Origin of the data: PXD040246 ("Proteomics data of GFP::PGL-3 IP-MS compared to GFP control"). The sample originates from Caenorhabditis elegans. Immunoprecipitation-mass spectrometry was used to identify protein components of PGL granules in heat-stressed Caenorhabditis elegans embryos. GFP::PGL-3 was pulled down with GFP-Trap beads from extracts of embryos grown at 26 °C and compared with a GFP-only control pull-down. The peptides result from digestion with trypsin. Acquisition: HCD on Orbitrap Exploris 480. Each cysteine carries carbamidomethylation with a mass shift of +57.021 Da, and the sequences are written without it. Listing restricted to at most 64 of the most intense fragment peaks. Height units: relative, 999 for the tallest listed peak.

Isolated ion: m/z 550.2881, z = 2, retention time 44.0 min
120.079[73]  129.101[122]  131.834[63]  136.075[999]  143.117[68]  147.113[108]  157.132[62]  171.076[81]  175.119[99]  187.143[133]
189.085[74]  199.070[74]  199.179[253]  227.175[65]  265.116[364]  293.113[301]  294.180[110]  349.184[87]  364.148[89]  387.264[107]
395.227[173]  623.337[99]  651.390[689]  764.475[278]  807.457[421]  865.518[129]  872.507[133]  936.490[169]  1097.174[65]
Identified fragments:
* 120.079 = imm(F)
* 129.101 = y1-H2O
* 136.075 = imm(Y)
* 147.113 = y1
* 265.116 = a2
* 293.113 = b2
* 294.180 = y2
* 364.148 = b3
* 395.227 = y3
* 623.337 = y5
* 807.457 = y7
* 936.490 = y8
Sequence: YEAIDLTFK, probability 99%
Elemental formula: C52H78N10O16
Calculated monoisotopic mass: 1098.5597 Da
Intensity explained: 55%
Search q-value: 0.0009
From protein: Structural maintenance of chromosomes protein 3 (smc-3, B2FDA8)
Residues: 1086-1094
Organism: Caenorhabditis elegans
Observed mass: 1098.562 Da
Stretches of unproven order: D5-L6